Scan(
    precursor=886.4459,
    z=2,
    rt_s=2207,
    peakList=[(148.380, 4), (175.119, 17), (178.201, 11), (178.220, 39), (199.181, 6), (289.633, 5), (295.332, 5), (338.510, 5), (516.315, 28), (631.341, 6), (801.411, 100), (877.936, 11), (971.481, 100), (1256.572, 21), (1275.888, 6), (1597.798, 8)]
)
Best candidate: IIRSSEDPNEDIVER, probability 90%
Elemental formula: C73H122N22O29
Precursor mass error: +1.4 ppm
Explained intensity: 78%
Bond coverage: 4 of 14
Observed mass: 1770.877 Da
Matched peaks: 175.119 is y1, 516.315 is y4, 631.341 is y5, 971.481 is y8, 801.411 is b7, 1256.572 is b11, 199.181 is a2, 877.936 is precursor-NH3^2

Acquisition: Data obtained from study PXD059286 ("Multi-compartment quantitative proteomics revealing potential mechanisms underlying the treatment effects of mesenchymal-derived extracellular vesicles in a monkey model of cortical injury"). Species sampled: Macaca mulatta. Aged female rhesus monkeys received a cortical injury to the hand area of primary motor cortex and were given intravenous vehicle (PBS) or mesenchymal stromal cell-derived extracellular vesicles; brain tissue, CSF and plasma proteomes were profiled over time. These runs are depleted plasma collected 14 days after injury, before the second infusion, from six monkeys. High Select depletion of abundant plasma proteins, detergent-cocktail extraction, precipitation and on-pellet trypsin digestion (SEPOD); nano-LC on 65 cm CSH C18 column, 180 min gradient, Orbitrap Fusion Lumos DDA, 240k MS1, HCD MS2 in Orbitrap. The digestion used trypsin. Note that the data were acquired on Orbitrap Fusion Lumos with HCD fragmentation.